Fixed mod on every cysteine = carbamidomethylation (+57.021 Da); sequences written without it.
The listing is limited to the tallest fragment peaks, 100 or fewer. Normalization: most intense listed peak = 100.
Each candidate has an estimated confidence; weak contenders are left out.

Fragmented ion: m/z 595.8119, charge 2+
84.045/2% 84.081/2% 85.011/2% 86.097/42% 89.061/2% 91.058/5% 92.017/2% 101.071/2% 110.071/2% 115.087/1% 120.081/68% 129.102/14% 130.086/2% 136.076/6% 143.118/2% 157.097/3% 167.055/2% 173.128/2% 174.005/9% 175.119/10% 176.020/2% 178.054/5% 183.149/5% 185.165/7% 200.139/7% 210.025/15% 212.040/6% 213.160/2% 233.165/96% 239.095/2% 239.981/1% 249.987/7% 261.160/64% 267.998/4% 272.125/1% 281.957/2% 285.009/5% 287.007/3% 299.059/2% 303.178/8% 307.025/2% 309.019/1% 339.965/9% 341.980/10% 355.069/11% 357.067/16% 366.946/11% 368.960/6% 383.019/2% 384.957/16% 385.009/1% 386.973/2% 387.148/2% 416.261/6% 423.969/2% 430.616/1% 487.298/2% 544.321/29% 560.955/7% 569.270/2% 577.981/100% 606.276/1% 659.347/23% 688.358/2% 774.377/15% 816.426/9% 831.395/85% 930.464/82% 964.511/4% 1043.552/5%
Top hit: FLVGDDGALGAR (almost certain, 99%)
Modifications: none | Share of listed intensity explained: 63% | Bond coverage: 10 of 11 | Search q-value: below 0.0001 | Protein: 3-methylmercaptopropionyl-CoA dehydrogenase (PA4199, Q9HWI2) | Location: 236-247 | Stretches of unproven order: G10-A11
Identified fragments:
| m/z | ion |
|---|---|
| 175.119 | y1 |
| 303.178 | y3 |
| 416.261 | y4 |
| 487.298 | y5 |
| 544.321 | y6 |
| 659.347 | y7 |
| 774.377 | y8 |
| 831.395 | y9 |
| 930.464 | y10 |
| 1043.552 | y11 |
| 261.160 | b2 |
| 233.165 | a2 |
| 129.102 | int(VG-28) |
| 157.097 | int(VG) |
| 185.165 | int(LV-28) |
| 213.160 | int(LV) |
| 272.125 | int(VGD) |
| 387.148 | int(VGDD) |
| 86.097 | imm(L/I) |
| 120.081 | imm(F) |

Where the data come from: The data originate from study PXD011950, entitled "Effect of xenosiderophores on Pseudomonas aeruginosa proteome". The sample was obtained from Pseudomonas aeruginosa PAO1. Sample conditions: strain: PAO1; material: cell lysate; medium: iron-starvation medium. Protease for the digest: trypsin. Data were collected on Q Exactive.